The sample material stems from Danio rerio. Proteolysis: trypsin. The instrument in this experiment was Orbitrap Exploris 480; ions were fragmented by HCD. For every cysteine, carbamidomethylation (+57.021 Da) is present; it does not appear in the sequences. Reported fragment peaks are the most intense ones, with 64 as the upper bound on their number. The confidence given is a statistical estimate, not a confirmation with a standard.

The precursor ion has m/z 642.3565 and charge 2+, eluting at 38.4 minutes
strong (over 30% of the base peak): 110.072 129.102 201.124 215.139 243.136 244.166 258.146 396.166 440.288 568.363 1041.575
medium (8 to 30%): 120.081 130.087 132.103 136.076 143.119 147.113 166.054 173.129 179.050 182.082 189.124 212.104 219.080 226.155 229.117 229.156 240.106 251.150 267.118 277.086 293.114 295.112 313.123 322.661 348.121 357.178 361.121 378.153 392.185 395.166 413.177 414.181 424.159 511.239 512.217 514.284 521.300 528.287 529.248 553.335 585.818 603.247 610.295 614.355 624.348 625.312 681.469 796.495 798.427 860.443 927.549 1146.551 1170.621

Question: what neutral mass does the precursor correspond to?
1282.698 Da. Working: subtract the proton mass 1.00728 from the m/z, then multiply by 2.

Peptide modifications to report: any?
The answer is no.

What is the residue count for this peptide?
11 residues long.

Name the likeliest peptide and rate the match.
IENMDLKPVPK
Match probability: 0.99

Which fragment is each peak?
y1-H2O at 129.102; y1-NH3 at 130.087; y1 at 147.113; a2 at 215.139; y2-H2O at 226.155; b2 at 243.136; y2 at 244.166; b3 at 357.178; int NMD at 361.121; y4 at 440.288; y9(2+) at 521.300; y10(2+) at 585.818; b5 at 603.247; y6 at 681.469; y7 at 796.495; y8 at 927.549; y9 at 1041.575; y10 at 1170.621

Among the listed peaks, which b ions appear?
b2, b3 and b5.